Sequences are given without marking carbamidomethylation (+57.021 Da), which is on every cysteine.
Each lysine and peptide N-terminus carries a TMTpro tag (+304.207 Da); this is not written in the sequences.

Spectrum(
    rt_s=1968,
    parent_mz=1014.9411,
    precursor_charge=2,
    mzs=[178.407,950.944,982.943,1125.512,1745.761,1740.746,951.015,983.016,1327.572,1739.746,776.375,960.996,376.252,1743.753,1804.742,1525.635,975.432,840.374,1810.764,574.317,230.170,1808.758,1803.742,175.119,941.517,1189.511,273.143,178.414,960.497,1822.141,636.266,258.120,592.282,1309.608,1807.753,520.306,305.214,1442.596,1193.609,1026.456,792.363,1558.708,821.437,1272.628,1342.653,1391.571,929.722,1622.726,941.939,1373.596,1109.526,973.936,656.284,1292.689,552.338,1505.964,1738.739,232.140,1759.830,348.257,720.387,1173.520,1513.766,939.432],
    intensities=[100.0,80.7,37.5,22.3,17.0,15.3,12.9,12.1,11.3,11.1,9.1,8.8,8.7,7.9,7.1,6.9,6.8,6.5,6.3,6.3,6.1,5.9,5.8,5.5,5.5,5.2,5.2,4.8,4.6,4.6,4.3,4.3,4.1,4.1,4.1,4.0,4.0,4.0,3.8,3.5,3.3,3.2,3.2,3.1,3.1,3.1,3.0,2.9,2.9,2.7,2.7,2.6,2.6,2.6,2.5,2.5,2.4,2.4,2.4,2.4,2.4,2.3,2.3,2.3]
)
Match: AM[+15.9949]DSDWFAENYM[+15.9949]GR
P(correct): 0.90
Modifications: oxidation on M2 and oxidation on M12 | Chemical formula: C81[13C]7H126N20[15N]2O29S2 | Calculated mass: 2027.8678 Da | Error: -0.1 ppm | Share of listed intensity explained: 28% | Backbone bonds with an ion: 8 of 13 | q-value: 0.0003 | Residues the ladder does not order: M2-D3, S4-D5, A8-E9, N10-M12
Peak labels: {"175.119": "y1", "232.140": "y2", "305.214": "cleaved tag", "348.257": "a1", "376.252": "b1", "574.317": "b3-64", "592.282": "y5-64", "656.284": "y5", "776.375": "b5-64", "792.363": "y7-64", "840.374": "b5", "939.432": "y8-64", "982.943": "precursor-64^2+", "1026.456": "b6", "1109.526": "b7-64", "1125.512": "y9-64", "1173.520": "b7", "1189.511": "y9", "1309.608": "b9-64", "1327.572": "y11-64", "1373.596": "b9", "1391.571": "y11", "1442.596": "y12-64"}

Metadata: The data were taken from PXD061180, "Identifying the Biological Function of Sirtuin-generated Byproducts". The sample analysed here came from Homo sapiens. The sample: strain: HCT116; material: cell lysate; extract: soluble fraction after 48-58 °C heat gradient; multiplexed treatments: water control, O-acetyl-ADP-ribose, ADP-ribose, nicotinamide, NAD, AMP (1 mM each). enzyme=trypsin. Mass spectrometer: Orbitrap Fusion Lumos. Fragmentation method: HCD.